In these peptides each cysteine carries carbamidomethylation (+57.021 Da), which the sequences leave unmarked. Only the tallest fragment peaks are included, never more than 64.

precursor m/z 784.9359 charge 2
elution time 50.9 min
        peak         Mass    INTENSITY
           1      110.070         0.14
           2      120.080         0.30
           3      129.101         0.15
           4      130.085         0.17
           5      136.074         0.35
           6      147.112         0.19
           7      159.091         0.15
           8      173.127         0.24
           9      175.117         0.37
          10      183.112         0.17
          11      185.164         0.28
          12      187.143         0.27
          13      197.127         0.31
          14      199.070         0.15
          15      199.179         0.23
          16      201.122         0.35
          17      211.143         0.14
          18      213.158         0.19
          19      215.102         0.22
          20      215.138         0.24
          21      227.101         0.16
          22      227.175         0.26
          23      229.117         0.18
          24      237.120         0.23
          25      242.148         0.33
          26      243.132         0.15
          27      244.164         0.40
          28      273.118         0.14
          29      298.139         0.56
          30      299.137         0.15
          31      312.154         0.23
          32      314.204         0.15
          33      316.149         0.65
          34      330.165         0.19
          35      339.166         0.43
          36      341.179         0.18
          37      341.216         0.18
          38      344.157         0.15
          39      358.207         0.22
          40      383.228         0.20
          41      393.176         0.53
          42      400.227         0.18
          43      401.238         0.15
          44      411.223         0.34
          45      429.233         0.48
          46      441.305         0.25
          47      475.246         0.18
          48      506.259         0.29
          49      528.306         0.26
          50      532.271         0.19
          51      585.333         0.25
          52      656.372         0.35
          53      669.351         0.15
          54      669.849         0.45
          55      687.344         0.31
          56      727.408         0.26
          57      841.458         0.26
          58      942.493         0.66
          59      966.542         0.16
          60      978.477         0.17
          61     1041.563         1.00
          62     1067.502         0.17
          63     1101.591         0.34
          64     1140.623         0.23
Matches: {"VDTLVVTNAAGGLNPK": "99%"}
PTMs: none | Elemental formula: C68H117N19O23 | Calculated mass: 1567.8570 Da | Precursor error: +0.2 ppm | Intensity explained: 44% | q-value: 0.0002 | Protein match: Purine nucleoside phosphorylase (PNP, P00491) | Specificity: one end was not made by the enzyme | Residues the ladder does not order: V1-D2, G12-L13
Peak labels: 147.112 -> y1; 244.164 -> y2; 358.207 -> y3; 585.333 -> y6; 656.372 -> y7; 727.408 -> y8; 841.458 -> y9; 942.493 -> y10; 1140.623 -> y12; 215.102 -> b2; 316.149 -> b3; 429.233 -> b4; 528.306 -> b5; 1041.563 -> b11; 129.101 -> y1-H2O; 130.085 -> y1-NH3; 341.179 -> y3-NH3; 298.139 -> b3-H2O; 411.223 -> b4-H2O; 401.238 -> a4; 312.154 -> DTL-H2O internal; 314.204 -> TLV internal; 330.165 -> DTL internal

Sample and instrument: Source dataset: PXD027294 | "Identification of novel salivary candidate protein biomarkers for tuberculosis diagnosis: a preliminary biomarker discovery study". Organism(s): Homo sapiens. Recorded for this sample: material: saliva. Protease for the digest: trypsin. Spectra were recorded on Q Exactive using HCD fragmentation.